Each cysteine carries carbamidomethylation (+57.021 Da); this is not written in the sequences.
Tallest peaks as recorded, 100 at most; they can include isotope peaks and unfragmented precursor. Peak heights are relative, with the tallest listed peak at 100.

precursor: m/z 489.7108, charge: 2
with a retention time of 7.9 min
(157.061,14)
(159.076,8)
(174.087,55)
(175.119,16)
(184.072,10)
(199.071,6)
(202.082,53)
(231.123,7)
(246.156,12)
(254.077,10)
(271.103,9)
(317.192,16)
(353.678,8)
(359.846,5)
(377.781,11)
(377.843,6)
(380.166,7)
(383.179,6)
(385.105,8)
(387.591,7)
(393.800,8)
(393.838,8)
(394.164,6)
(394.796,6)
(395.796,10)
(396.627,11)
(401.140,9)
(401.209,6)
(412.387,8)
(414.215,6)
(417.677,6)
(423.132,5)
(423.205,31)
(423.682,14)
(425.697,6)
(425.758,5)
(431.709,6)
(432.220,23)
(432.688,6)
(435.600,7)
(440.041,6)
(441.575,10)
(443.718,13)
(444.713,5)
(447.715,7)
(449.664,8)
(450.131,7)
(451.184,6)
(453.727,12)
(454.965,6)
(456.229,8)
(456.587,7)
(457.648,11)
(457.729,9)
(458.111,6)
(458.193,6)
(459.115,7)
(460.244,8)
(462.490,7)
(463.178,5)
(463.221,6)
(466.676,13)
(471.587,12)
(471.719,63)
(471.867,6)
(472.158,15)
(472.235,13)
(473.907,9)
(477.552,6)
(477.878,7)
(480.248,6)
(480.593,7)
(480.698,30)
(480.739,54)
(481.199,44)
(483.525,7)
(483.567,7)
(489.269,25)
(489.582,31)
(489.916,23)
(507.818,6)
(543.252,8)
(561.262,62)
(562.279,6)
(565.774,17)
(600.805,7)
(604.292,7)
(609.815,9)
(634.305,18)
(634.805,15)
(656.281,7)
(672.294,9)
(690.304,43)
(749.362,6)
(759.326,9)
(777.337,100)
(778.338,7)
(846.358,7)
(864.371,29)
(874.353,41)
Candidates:
#1 NSSEEDAAR - near certain
Elemental formula: C36H59N13O19
Error: +2.1 ppm
Share of listed intensity explained: 38%
Bonds covered: 8 of 8
Protein: AP2 domain transcription factor AP2XII-1 (AP2XII1, S8EQW3)
Residues: 143-151
Species: Toxoplasma gondii
Order taken from the database: none
Ion assignments: 777.337 [y7], 561.262 [y5], 174.087 [a2], 202.082 [b2], 481.199 [precursor-NH3(2+)], 690.304 [y6], 864.371 [y8], 432.220 [y4], 317.192 [y3], 175.119 [y1], 423.682 [y8-H2O(2+)], 246.156 [y2], 184.072 [b2-H2O], 271.103 [b3-H2O], 759.326 [y7-H2O], 672.294 [y6-H2O], 543.252 [y5-H2O], 778.338 [y7 13C], 846.358 [y8-H2O], 380.166 [y7-H2O(2+)], 432.688 [y8(2+)]

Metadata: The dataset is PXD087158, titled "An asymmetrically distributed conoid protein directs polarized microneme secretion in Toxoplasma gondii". The sample under study is from Toxoplasma gondii ME49. Sample conditions: extract: streptavidin enrichment of biotinylated proteins, in-gel tryptic digest. The peptides result from digestion with trypsin.